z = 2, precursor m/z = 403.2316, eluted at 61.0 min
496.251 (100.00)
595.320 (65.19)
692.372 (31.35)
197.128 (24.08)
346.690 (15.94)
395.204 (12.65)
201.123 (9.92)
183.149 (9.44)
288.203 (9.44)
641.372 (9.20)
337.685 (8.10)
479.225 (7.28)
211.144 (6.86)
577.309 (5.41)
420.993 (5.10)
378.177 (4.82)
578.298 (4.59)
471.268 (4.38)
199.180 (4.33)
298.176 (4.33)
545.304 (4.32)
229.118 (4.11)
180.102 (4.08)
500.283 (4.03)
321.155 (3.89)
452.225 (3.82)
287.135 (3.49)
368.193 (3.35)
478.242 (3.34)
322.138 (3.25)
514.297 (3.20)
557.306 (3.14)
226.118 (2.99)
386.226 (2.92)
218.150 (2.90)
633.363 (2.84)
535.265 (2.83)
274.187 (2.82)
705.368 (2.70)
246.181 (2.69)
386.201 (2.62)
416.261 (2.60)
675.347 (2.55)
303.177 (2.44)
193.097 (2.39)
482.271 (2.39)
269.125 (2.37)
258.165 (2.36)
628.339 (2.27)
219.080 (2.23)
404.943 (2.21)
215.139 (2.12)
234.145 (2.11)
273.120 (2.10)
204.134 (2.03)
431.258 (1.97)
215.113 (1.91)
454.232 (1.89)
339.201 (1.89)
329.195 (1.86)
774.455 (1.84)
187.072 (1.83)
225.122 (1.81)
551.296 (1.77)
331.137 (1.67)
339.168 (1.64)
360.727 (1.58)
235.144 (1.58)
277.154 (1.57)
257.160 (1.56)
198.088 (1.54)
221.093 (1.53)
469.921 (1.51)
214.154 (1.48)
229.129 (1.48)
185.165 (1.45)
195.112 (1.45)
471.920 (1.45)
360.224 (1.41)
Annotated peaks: y3+ (395.204) | y4+ (496.251) | y5+ (595.320) | y6+ (692.372) | y6++ (346.690) | b2+ (211.144) | y2-NH3+ (321.155) | y3-NH3+ (378.177) | y4-H2O+ (478.242) | y4-NH3+ (479.225) | y5-H2O+ (577.309) | y5-NH3+ (578.298) | y6-NH3+ (675.347) | y6-H2O++ (337.685) | a2+ (183.149) | int(GY-CO) (193.097) | int(PV) (197.128) | int(VT) (201.123) | int(GY) (221.093) | int(PVT) (298.176) | int(TGY) (322.138)
Top candidate: LPVTGYR (very high)
Chemical formula: C37H60N10O10
Theoretical neutral mass: 804.4494 Da
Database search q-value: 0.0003
Organism: Chlorobaculum tepidum

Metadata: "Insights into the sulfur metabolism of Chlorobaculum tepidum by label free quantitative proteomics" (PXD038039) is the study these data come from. The sample analysed here came from Chlorobaculum tepidum TLS. Conditions of this sample: material: whole cell lysate; time: 40 hours post incubation. Enzymatic digestion was performed using trypsin. The peptide ions were fragmented by HCD.